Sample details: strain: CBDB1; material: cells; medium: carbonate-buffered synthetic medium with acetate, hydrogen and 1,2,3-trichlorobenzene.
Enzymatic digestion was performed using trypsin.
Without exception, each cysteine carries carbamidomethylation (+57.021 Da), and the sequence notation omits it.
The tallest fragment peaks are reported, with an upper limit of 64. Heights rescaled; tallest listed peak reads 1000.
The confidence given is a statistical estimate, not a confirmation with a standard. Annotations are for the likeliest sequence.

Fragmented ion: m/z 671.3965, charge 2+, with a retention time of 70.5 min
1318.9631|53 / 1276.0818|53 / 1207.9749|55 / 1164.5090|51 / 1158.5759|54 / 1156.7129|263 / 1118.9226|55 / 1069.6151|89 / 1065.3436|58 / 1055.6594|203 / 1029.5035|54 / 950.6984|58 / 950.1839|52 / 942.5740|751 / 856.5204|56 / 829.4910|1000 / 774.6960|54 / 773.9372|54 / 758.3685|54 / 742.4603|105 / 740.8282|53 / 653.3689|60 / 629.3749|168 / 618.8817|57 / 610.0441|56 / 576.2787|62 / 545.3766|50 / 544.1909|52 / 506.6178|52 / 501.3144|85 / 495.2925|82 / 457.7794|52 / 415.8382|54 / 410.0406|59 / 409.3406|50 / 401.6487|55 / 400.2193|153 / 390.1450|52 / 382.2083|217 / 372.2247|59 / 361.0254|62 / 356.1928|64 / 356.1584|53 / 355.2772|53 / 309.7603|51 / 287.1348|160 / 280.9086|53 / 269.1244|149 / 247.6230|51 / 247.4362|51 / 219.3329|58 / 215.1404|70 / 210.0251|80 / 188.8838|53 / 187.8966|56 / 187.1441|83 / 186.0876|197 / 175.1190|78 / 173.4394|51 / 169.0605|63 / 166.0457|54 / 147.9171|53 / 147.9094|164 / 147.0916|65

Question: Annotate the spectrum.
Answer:
* 175.1190 = y1+
* 501.3144 = y4+
* 629.3749 = y5+
* 742.4603 = y6+
* 829.4910 = y7+
* 942.5740 = y8+
* 1055.6594 = y9+
* 1156.7129 = y10+
* 186.0876 = b2+
* 287.1348 = b3+
* 400.2193 = b4+
* 169.0605 = b2-NH3+
* 269.1244 = b3-H2O+
* 382.2083 = b4-H2O+
* 495.2925 = b5-H2O+
* 372.2247 = a4+
* 187.1441 = internal-TL-CO
* 215.1404 = internal-TL
* 356.1928 = internal-QQV

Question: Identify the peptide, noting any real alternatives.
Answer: GQTLISLQQVVR
ID confidence: 0.99

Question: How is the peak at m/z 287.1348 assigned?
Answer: You are looking at b3+ at m/z 287.1348, which corresponds to the first 3 residues (GQT), charge 1+.

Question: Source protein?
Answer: SpoIIIJ-associated protein Jag (cbdbA1014, A0A916KMN2), residues 94 to 105.

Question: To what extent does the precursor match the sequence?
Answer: By calculation the m/z is 671.3961, which means an error of +0.6 ppm.